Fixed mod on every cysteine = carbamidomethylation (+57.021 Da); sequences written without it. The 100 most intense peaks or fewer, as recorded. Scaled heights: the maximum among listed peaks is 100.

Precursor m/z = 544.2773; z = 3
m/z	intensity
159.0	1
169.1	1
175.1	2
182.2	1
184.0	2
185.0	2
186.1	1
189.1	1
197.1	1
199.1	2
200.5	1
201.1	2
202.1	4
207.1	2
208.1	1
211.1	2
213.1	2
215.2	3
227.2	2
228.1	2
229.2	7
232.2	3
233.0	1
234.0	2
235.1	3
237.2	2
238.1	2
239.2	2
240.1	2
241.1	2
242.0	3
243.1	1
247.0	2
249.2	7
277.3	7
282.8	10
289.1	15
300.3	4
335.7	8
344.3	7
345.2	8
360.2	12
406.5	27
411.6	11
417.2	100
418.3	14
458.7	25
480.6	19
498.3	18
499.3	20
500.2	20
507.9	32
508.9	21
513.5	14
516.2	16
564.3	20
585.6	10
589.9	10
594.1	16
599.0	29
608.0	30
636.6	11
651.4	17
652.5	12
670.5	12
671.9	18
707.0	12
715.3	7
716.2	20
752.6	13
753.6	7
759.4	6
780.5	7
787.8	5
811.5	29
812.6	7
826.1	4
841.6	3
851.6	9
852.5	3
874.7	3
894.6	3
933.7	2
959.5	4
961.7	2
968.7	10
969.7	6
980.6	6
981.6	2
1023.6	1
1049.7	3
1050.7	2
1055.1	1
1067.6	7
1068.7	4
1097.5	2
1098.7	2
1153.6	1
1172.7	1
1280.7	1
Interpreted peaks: y2 +GR 232.2; y3 +G 289.1; y4 +A 360.2; y5 +G 417.2; y6 +F 564.3; y6^2 282.8; y7 +S 651.4; y8 +E 780.5; y14^2 716.2; b2 +SL 201.1; b7 752.6; b8 +V 851.6; b9 +E 980.6; b10 +S 1067.6; b11^2 +F 608.0; b12^2 +G 636.6; b13^2 +A 671.9; y14-H2O^2 707.0; b11-H2O^2 599.0; y5 13C 418.3; b7 13C 753.6; b8 13C 852.5; b9 13C 981.6; b10 13C 1068.7
Interpretation: SLIDHSVVESFGAGGR (99%)
Formula: C70H111N21O24
Calculated monoisotopic mass: 1629.8111 Da
Share of listed intensity explained: 43%
Cleavages seen: 9 of 15
Order not shown by the fragments: S1-L2, I3-V7, G15-R16

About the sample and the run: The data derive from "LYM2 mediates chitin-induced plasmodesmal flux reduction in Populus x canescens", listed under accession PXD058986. Sample species: Populus tremula x Populus alba. Sample conditions: strain: INRA 717-1B4; material: leaf; extract: chitin bead affinity pull-down, SDS-PAGE gel slice in-gel tryptic digest. The digesting enzyme was trypsin. MS/MS acquired on LTQ Orbitrap Velos. The fragment scans are low resolution (about ±0.5 m/z).